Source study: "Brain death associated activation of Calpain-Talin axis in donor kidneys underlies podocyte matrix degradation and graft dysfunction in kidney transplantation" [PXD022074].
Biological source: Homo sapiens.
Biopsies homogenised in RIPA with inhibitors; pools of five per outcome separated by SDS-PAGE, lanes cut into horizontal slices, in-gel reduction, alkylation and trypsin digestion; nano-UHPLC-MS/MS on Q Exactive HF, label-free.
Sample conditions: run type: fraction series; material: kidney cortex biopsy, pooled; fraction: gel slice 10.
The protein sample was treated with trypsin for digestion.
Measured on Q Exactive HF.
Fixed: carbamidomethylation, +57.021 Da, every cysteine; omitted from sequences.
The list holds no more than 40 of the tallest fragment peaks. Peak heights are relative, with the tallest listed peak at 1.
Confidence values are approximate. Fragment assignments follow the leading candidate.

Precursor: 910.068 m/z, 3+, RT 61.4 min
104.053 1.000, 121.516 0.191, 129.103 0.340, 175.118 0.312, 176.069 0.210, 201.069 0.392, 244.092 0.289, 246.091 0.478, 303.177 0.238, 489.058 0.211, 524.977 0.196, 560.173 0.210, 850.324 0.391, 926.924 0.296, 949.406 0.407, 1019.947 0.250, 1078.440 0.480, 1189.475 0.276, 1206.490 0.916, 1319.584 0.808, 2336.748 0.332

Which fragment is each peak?
y1 +R	175.12
y2 +Q	303.18
y6	850.32
y7 +V	949.41
y8 +E	1078.44
y9 +Q	1206.49
y10 +L	1319.58
y14^2+	926.92
y15^2+ +W	1019.95
b2 +MN	246.09
y9-NH3	1189.48
b5-NH3	560.17
internal-NE	244.09
imm. M	104.05

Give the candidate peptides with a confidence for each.
1. MNESDIWFEEKLQEVECEEQR: 99%

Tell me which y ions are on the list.
y1, y2, y6, y7, y8, y9, y10, y14 and y15.

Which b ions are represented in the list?
b2.

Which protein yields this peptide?
Sorting nexin-1 (SNX1, Q13596), residues 302 to 322.